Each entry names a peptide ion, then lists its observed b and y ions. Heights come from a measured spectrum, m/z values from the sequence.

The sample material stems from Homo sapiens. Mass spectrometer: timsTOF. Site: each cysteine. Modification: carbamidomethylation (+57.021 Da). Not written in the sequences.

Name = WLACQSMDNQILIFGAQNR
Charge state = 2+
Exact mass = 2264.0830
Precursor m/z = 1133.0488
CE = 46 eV
746.329 [100] "b6",
659.297 [70] "b5",
918.516 [67] "y8",
1273.701 [66] "y11",
877.370 [63] "b7",
545.279 [62] "y5",
1347.582 [62] "b11",
531.238 [51] "b4",
417.220 [48] "y3",
488.258 [46] "y4",
1388.728 [35] "y12",
805.432 [34] "y7",
992.396 [31] "b8",
1031.600 [31] "y9",
692.347 [27] "y6",
1573.750 [26] "b13",
1460.666 [18] "b12"

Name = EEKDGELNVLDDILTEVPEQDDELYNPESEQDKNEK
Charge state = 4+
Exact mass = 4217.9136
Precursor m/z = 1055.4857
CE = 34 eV
792.394 [100] "b14^2+",
735.852 [74] "b13^2+",
1318.578 [62] "y22^2+",
1375.120 [61] "y23^2+",
1203.533 [57] "y20^2+",
956.973 [51] "b17^2+",
1153.998 [40] "y19^2+",
907.439 [38] "b16^2+",
1268.054 [27] "y21^2+",
387.187 [15] "b3"

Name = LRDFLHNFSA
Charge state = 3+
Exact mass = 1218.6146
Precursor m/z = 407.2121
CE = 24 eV
391.719 [100] "b6^2+",
448.741 [56] "b7^2+",
522.275 [46] "b8^2+",
782.431 [45] "b6",
532.288 [32] "b4",
896.474 [27] "b7",
645.372 [24] "b5",
385.219 [15] "b3"

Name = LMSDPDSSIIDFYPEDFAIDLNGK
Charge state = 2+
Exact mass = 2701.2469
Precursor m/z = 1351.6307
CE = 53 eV
659.372 [100] "y6",
1218.600 [75] "y11",
546.288 [71] "y5",
447.191 [67] "b4",
1381.663 [58] "y12",
1059.503 [54] "b10",
946.419 [48] "b9",
1528.732 [46] "y13",
659.271 [38] "b6",
730.409 [30] "y7",
1174.530 [29] "b11",
1321.598 [21] "b12"

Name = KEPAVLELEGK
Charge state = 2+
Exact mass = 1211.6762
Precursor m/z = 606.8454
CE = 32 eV
955.546 [100] "y9",
688.388 [20] "y6",
787.456 [18] "y7",
446.261 [9] "y4",
858.493 [8] "y8",
1084.589 [8] "y10",
426.235 [4] "b4",
525.303 [4] "b5",
575.304 [3] "y5",
1009.556 [3] "b9",
767.430 [3] "b7",
355.198 [3] "b3",
333.177 [3] "y3",
204.134 [3] "y2",
638.387 [2] "b6",
258.145 [2] "b2",
880.514 [2] "b8",
1066.578 [1] "b10"

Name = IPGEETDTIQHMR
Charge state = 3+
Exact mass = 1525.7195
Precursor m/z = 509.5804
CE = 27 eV
707.325 [100] "y12^2+",
501.245 [85] "y8^2+",
900.436 [66] "y7",
611.291 [66] "b11^2+",
306.159 [62] "y2",
526.251 [61] "b5",
571.277 [60] "y4",
843.373 [38] "b8",
565.767 [36] "y9^2+",
785.409 [33] "y6",
658.799 [32] "y11^2+",
630.288 [30] "y10^2+",
342.684 [30] "y5^2+",
742.325 [29] "b7",
393.208 [20] "y6^2+",
211.144 [19] "b2",
956.457 [19] "b9",
1316.590 [17] "y11",
1001.483 [14] "y8",
1221.575 [14] "b11",
684.361 [14] "y5",
443.218 [13] "y3",
1130.526 [11] "y9"

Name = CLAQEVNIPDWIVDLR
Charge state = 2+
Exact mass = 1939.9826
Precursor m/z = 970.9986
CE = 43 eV
928.456 [100] "b8",
1013.541 [92] "y8",
403.230 [77] "y3",
801.462 [58] "y6",
345.159 [58] "b3",
602.260 [50] "b5",
274.122 [49] "b2",
473.218 [43] "b4",
288.203 [42] "y2",
1339.737 [41] "y11",
1025.508 [38] "b9",
1126.625 [38] "y9",
815.372 [34] "b7",
916.489 [30] "y7",
615.382 [28] "y5",
701.329 [26] "b6",
502.298 [23] "y4",
1240.668 [22] "y10",
1468.779 [18] "y12",
1667.875 [18] "y14",
1140.535 [17] "b10"

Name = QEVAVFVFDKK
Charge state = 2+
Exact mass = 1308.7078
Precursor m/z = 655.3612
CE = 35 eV
390.235 [100] "y3",
537.303 [91] "y4",
1035.515 [83] "b9",
882.508 [73] "y7",
275.208 [73] "y2",
953.545 [72] "y8",
428.214 [64] "b4",
1181.656 [61] "y10",
674.351 [53] "b6",
258.108 [52] "b2",
783.440 [50] "y6",
1163.609 [47] "b10",
1052.614 [40] "y9",
920.488 [32] "b8"

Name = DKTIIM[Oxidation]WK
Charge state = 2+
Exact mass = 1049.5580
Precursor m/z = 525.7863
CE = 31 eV
480.228 [100] "y3",
807.443 [92] "y6",
593.312 [81] "y4",
244.129 [41] "b2",
345.177 [41] "b3",
458.261 [40] "b4",
706.396 [32] "y5",
718.380 [31] "b6",
333.192 [22] "y2"

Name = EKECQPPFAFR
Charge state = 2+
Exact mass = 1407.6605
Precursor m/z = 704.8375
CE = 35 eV
734.398 [100] "y6",
862.457 [41] "y7",
675.277 [32] "b5",
637.346 [19] "y5",
258.145 [18] "b2",
322.187 [17] "y2",
387.187 [17] "b3",
1022.488 [14] "y8",
393.224 [14] "y3",
547.218 [12] "b4",
540.293 [11] "y4",
772.329 [9] "b6",
1151.530 [9] "y9",
1087.488 [8] "b9"